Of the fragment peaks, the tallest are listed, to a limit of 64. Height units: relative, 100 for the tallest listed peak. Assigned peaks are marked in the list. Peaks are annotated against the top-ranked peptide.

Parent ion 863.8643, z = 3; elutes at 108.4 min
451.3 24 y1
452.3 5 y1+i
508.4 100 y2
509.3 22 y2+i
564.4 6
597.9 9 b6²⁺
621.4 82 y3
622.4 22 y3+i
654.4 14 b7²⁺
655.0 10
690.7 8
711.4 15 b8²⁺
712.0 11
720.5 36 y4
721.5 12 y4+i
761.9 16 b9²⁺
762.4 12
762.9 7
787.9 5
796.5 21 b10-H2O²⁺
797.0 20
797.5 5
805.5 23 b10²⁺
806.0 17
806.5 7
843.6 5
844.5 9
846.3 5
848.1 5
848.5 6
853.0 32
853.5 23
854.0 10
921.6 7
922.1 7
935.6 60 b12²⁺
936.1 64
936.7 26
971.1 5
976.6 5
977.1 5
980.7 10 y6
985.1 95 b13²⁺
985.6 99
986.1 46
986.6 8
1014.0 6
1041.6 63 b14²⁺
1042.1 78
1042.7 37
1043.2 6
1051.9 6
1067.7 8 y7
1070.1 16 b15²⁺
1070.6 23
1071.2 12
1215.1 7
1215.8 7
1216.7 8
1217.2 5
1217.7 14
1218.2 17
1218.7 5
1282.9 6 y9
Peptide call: [TMTpro]-LK[TMTpro]ESGAINTSLFVLGK[TMTpro] (prob. 0.99)
PTMs: a TMTpro tag on the N-terminus, a TMTpro tag on K2 and a TMTpro tag on K16
Formula: C100[13C]21H204N22[15N]6O32
Calculated mass: 2588.5723 Da
Precursor mass error: -0.5 ppm
Share of listed intensity explained: 48%
Bond coverage: 9 of 15
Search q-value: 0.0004
From protein: Kinesin-like protein KIF22 (KIF22, Q14807)
Species: Homo sapiens
Precursor neutral mass: 2588.571 Da
Residues the ladder does not order: L1-A6, L11-F12

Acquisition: The specimen is from Homo sapiens. Digest: trypsin. Fragmentation = CID. The fragment scans are low resolution (about ±0.5 m/z).